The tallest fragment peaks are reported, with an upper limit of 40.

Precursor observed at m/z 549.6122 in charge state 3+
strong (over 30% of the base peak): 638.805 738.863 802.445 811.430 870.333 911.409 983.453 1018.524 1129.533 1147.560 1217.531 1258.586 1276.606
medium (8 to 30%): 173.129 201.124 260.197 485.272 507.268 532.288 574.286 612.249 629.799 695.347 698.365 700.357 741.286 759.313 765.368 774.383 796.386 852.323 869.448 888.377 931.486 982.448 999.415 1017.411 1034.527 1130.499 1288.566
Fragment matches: {"1018.524": "y9", "1147.560": "y10", "1276.606": "y11", "802.445": "y7", "738.863": "y13++", "1258.586": "y11-H2O", "638.805": "y11++", "931.486": "y8", "774.383": "y14++", "629.799": "y11-H2O++", "260.197": "y2", "695.347": "y12++", "574.286": "y10++", "201.124": "internal-SL", "485.272": "y4-H2O", "173.129": "internal-SL-CO"}
Peptide: VASLEESEGNKQDLK
ID confidence: high, 99%
Close rivals: -
Modifications: none; Calculated monoisotopic mass: 1645.8159 Da; Error: -0.7 ppm; Intensity explained: 49%; Backbone bonds with an ion: 9 of 14; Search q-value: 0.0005

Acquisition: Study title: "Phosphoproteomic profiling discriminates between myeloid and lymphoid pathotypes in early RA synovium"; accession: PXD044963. Material from Homo sapiens was analysed. Pilot study testing whether label-free phosphoproteome and total proteome profiling of small pre-treatment synovial biopsies from treatment-naive early rheumatoid arthritis patients can distinguish histological pathotypes and active kinase signalling. Eight biopsies were analysed, four of lymphoid and four of myeloid pathotype, and phosphosites were also correlated with clinical scores. Proteolysis: trypsin. Acquisition was done on Q Exactive.